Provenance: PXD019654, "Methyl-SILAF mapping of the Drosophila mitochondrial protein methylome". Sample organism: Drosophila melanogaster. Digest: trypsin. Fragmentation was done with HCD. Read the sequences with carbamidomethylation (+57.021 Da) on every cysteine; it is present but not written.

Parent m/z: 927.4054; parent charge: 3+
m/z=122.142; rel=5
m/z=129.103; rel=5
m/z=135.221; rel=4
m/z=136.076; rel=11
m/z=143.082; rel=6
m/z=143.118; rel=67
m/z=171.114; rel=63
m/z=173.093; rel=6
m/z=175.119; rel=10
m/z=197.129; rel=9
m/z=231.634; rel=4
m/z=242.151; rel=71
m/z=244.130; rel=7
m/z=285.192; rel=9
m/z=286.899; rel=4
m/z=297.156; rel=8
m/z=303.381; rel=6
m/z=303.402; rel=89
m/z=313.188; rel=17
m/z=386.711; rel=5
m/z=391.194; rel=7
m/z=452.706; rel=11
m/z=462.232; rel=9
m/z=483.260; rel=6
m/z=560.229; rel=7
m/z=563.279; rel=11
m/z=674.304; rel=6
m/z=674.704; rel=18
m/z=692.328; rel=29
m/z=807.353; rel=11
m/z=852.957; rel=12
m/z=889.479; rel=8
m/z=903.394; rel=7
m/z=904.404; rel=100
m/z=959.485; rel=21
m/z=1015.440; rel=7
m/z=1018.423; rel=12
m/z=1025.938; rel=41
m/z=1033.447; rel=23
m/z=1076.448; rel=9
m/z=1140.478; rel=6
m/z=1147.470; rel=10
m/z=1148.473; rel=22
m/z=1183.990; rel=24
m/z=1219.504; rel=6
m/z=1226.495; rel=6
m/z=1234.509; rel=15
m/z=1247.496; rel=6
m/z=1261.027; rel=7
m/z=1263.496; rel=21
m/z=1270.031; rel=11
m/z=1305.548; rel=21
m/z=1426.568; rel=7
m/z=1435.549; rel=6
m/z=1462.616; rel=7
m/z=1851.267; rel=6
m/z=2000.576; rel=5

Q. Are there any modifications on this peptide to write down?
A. No, nothing to report.

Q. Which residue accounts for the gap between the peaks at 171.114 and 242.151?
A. For a gap of 71.037, the match is alanine (A), with residue mass 71.037.

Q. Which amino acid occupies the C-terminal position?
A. R = arginine.

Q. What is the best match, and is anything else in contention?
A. AVAATSNDPQRENYDDEPDETASER
Confidence: 0.99

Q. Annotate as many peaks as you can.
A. imm Y (136.076), internal AA (143.082), a2+ (143.118), b2+ (171.114), internal AT (173.093), y1+ (175.119), b3+ (242.151), internal AAT (244.130), a4+ (285.192), b4+ (313.188), y3+ (391.194), y8++ (452.706), y4+ (462.232), b6-H2O+ (483.260), y5+ (563.279), y6+ (692.328), y7+ (807.353), y8+ (904.404), y9-H2O+ (1015.440), y17++ (1025.938), y9+ (1033.447), y19++ (1140.478), y10+ (1148.473), y20++ (1183.990), y21++ (1234.509), y22-H2O++ (1261.027), y11+ (1263.496), y22++ (1270.031), y23++ (1305.548), y12+ (1426.568)

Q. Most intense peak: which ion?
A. m/z 904.404 is identified as y8+, representing the last 8 residues (PDETASER), charge 1+.

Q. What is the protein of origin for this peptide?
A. Mitochondrial import receptor subunit TOM22 homolog (mge, Q9VZL1), residues 31 to 55.